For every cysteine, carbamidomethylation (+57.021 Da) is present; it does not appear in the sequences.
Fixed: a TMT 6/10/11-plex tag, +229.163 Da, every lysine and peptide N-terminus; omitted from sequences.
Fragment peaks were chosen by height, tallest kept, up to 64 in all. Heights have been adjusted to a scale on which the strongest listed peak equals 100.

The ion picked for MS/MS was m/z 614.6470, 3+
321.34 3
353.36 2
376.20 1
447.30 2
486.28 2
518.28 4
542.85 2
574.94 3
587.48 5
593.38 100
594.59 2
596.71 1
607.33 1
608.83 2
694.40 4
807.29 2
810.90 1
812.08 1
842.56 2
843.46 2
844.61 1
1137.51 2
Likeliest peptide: no reliable match
Measured neutral mass: 1840.919 Da

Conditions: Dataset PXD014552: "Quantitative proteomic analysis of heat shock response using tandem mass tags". This sample is of Saccharomyces cerevisiae origin. MS2 resolution: low (0.5 m/z tolerance).